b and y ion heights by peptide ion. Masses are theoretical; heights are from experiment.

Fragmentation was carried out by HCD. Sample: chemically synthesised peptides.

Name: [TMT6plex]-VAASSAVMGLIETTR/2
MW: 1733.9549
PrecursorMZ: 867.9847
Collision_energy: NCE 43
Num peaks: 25
175.119 66 y1
276.167 17 y2
329.239 100 b1
377.214 44 y3
400.276 72 b2
471.313 41 b3
506.257 9 y4
558.345 24 b4
619.341 8 y5
645.377 35 b5
716.414 61 b6
732.425 4 y6
789.446 12 y7
815.482 42 b7
920.487 10 y8
946.523 9 b8
1003.544 23 b9
1019.555 6 y9
1090.593 7 y10
1116.628 7 b10
1177.625 5 y11
1264.657 9 y12
1335.694 10 y13
1406.731 22 y14
1560.850 4 b14

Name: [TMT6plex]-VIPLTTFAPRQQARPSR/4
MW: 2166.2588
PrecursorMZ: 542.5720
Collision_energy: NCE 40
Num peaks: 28
175.119 17 y1
293.675 1 y5++
329.239 33 b1
359.204 10 y3
365.876 2 y9+++
389.555 1 y10+++
421.733 2 y7++
438.578 2 y11+++
442.323 100 b2
472.260 2 y12+++
505.943 2 y13+++
548.310 4 y9++
575.988 15 y15+++
583.829 3 y10++
613.683 2 y16+++
652.460 16 b4
657.363 5 y11++
663.411 1 b10++
707.887 6 y12++
714.401 1 y6
753.507 5 b5
758.411 11 y13++
814.953 5 y14++
842.459 6 y7
854.555 3 b6
863.479 17 y15++
920.021 2 y16++
1095.613 1 y9

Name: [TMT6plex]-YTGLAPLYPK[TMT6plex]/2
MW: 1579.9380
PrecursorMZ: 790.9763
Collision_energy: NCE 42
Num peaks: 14
376.276 26 y1
393.234 29 b1
473.328 100 y2
494.281 14 b2
551.303 39 b3
636.392 35 y3
664.387 35 b4
735.424 31 b5
749.476 1 y4
832.477 3 b6
846.529 8 y5
917.566 4 y6
945.561 5 b7
1108.624 1 b8

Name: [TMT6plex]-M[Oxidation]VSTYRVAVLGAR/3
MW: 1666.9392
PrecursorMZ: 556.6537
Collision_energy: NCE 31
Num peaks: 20
175.119 100 y1
303.178 20 y3
377.206 14 b1
416.262 38 y4
476.274 10 b2
492.263 36 b6++
502.804 30 y9++
515.330 32 y5
553.327 23 y10++
563.306 10 b3
577.315 8 b8++
586.367 61 y6
596.844 20 y11++
626.850 32 b9++
646.378 53 y12++
664.354 26 b4
683.392 33 b10++
685.436 64 y7
711.902 49 b11++
747.421 66 b12++

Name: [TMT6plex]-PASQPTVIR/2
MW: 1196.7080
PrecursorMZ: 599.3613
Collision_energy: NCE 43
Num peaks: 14
175.119 100 y1
288.203 12 y2
327.223 2 b1
387.271 4 y3
398.260 24 b2
485.292 27 b3
488.319 4 y4
613.351 74 b4
710.403 3 b5
713.430 5 y6
800.462 13 y7
811.451 25 b6
871.500 9 y8
910.520 8 b7

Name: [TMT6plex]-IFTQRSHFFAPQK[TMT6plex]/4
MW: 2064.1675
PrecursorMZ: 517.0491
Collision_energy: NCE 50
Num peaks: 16
301.197 16 y3++
343.254 47 b1
376.276 100 y1
438.269 46 b5++
481.785 24 b6++
490.323 29 b2
504.334 72 y2
550.314 50 b7++
591.370 20 b3
601.387 41 y3
623.848 6 b8++
672.424 4 y4
719.429 15 b4
875.530 3 b5
962.562 10 b6
1099.621 2 b7

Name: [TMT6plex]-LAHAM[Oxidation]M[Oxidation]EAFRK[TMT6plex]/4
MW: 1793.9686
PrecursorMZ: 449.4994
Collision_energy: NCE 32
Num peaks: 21
276.179 100 b3++
311.697 37 b4++
340.226 2 y3++
342.858 1 y6+++
343.254 13 b1
375.745 22 y4++
376.276 10 y1
385.215 12 b5++
391.870 2 y7+++
414.291 96 b2
415.549 4 y8+++
440.266 17 y5++
458.733 5 b6++
461.235 4 y9+++
473.907 2 b10+++
484.914 2 y10+++
513.784 21 y6++
551.350 32 b3
587.302 10 y7++
622.387 3 b4
622.820 13 y8++

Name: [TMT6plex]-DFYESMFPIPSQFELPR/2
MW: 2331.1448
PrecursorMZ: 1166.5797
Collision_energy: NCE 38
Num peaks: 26
175.119 19 y1
272.172 33 y2
345.197 100 b1
385.256 31 y3
487.259 1 y8++
492.266 57 b2
514.298 8 y4
655.329 43 b3
661.367 8 y5
784.371 71 b4
789.425 6 y6
871.404 89 b5
876.457 6 y7
973.510 53 y8
1002.444 58 b6
1086.594 7 y9
1149.512 51 b7
1183.647 74 y10
1246.565 8 b8
1330.715 26 y11
1359.649 11 b9
1461.756 13 y12
1548.788 23 y13
1677.830 9 y14
1840.894 5 y15
1987.962 7 y16

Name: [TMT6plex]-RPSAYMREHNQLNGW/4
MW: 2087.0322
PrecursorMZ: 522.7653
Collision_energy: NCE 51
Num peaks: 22
193.639 31 b1++
205.097 100 y1
262.119 45 y2
285.682 14 b3++
321.200 14 b4++
364.538 36 b7+++
386.271 50 b1
402.732 38 b5++
407.552 28 b8+++
453.238 39 b9+++
468.252 32 b6++
491.252 73 b10+++
533.939 18 b11+++
546.303 23 b7++
570.356 5 b3
610.824 30 b8++
641.393 7 b4
679.353 16 b9++
736.375 45 b10++
800.404 7 b11++
804.457 12 b5
935.497 14 b6

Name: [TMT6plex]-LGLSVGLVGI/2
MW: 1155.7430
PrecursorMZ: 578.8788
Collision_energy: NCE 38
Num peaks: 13
132.102 7 y1
189.123 15 y2
288.192 5 y3
343.254 5 b1
400.276 2 b2
513.360 7 b3
600.392 23 b4
699.460 10 b5
756.482 100 b6
757.482 27 y8
869.566 51 b7
968.634 4 b8
1025.656 2 b9

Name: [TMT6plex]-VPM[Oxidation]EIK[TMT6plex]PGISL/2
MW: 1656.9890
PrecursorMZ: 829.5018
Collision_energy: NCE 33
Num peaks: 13
329.239 100 b1
486.292 11 y5
586.859 11 b6++
663.896 3 b8++
665.386 11 y10++
702.369 1 b4
720.438 7 b9++
763.954 4 b10++
815.453 1 b5
843.550 6 y6
956.634 1 y7
1085.677 1 y8
1329.765 11 y10

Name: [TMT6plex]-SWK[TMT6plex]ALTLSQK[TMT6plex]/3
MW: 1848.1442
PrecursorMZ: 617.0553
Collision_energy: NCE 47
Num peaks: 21
317.202 100 b1
376.276 95 y1
430.773 64 b3++
466.292 80 b4++
503.282 31 b2
504.334 28 y2
522.834 48 b5++
573.358 42 b6++
591.366 71 y3
629.900 7 b7++
673.416 7 b8++
673.942 5 y8++
704.450 32 y4
766.982 2 y9++
805.498 26 y5
860.539 20 b3
918.582 14 y6
931.577 12 b4
989.619 18 y7
1044.661 7 b5
1145.708 4 b6